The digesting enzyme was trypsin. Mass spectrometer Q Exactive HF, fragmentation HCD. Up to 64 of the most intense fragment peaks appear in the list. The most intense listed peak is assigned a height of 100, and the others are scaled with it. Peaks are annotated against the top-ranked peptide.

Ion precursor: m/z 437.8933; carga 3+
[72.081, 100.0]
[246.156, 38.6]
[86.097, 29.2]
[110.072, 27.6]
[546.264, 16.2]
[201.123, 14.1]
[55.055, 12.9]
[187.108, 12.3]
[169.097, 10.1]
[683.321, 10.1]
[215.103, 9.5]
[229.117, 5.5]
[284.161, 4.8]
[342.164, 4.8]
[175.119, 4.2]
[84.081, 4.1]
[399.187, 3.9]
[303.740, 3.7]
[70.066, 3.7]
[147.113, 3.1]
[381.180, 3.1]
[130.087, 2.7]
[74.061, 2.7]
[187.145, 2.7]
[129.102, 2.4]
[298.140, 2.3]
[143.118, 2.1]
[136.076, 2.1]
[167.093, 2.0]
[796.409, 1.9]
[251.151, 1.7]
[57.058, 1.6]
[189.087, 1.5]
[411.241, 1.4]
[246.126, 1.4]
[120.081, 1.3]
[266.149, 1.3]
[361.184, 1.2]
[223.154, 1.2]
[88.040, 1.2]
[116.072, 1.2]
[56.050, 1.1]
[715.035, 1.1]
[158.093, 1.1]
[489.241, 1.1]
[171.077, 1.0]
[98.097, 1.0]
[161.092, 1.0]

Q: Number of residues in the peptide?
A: 12 residues long.

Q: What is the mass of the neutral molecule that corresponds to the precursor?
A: The neutral mass is 1310.658 Da, from (m/z − 1.00728) × 3.

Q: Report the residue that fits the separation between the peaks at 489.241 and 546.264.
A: Gap of 57.023 observed, consistent with residue mass 57.021 for glycine (G).

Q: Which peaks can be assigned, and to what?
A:
m/z 72.081: immonium V
m/z 74.061: immonium T
m/z 86.097: immonium L/I
m/z 88.040: immonium D
m/z 110.072: immonium H
m/z 158.093: y1-NH3
m/z 161.092: int ST-CO
m/z 171.077: int ST-H2O
m/z 175.119: y1
m/z 187.108: a2
m/z 189.087: int ST
m/z 201.123: int LS
m/z 215.103: b2
m/z 223.154: int LH-CO
m/z 229.117: int DL
m/z 246.156: y2
m/z 251.151: int LH
m/z 342.164: y6++
m/z 361.184: y3
m/z 489.241: y4
m/z 546.264: y5
m/z 683.321: y6
m/z 796.409: y7

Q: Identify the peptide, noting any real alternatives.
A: VDLSTLHGQDAR
Confidence: 99%

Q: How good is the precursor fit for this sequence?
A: m/z (calc) = 437.8932; error = +0.1 ppm.

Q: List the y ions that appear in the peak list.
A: y1, y2, y3, y4, y5, y6 and y7.